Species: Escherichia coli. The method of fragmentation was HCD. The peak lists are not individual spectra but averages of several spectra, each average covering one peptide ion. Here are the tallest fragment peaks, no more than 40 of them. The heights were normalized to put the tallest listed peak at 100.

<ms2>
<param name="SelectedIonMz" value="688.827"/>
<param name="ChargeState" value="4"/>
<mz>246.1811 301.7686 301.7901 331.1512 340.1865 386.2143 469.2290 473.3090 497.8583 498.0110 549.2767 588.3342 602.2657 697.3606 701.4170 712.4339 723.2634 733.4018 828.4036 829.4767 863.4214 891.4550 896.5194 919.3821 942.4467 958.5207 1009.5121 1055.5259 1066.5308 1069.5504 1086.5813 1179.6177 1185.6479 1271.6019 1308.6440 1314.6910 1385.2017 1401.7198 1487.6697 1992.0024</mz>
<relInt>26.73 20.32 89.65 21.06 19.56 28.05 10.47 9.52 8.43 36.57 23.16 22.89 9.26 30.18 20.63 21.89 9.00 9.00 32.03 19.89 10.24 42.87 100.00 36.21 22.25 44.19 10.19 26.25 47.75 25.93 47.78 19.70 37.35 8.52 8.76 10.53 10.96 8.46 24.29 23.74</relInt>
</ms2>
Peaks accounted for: 246.1811 (y(2)) | 473.3090 (y(4)) | 588.3342 (y(5)) | 697.3606 (b(6)) | 701.4170 (y(6)) | 828.4036 (b(7)) | 829.4767 (y(7)) | 942.4467 (b(8)) | 958.5207 (y(8)) | 1055.5259 (b(9)) | 1069.5504 (y(9)-NH3) | 1086.5813 (y(9)) | 1185.6479 (y(10)) | 1314.6910 (y(11)) | 1401.7198 (y(12))
Candidate: TNREPVMNLS[Phospho]ESEVQEQLDNLVK (60%); else TNREPVMNLSES[Phospho]EVQEQLDNLVK (40%)
Source protein: UPF0502 protein YceH (yceH, P29217); Protein positions: 42-64